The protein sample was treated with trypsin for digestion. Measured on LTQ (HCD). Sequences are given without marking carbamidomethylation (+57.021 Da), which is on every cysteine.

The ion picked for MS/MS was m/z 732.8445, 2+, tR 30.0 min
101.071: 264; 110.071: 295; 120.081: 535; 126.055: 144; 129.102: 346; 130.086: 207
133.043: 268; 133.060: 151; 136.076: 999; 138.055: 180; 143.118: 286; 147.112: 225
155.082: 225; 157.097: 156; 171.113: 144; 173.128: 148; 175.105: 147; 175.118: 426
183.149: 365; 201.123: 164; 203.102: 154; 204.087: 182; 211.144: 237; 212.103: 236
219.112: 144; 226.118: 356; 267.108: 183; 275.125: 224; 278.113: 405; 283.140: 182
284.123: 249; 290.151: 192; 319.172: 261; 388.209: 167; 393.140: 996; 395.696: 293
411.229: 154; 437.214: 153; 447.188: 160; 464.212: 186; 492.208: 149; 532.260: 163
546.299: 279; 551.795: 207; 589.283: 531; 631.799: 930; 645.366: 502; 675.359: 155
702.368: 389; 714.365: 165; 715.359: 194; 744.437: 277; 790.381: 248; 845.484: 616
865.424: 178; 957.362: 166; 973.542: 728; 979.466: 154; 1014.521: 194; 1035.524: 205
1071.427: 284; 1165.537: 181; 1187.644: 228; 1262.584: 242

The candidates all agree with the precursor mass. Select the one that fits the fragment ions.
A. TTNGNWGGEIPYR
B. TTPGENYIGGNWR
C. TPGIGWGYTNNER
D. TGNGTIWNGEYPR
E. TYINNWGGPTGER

(B)

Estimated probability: 0.99
Marked peaks: {"y1+": 175.118, "y4+": 532.260, "y5+": 589.283, "y6+": 702.368, "y7+": 865.424, "y8+": 979.466, "y10+": 1165.537, "y11+": 1262.584, "y11++": 631.799, "b2+": 203.102, "a2+": 175.105, "internal-PGE": 284.123, "Imm-Y": 136.076}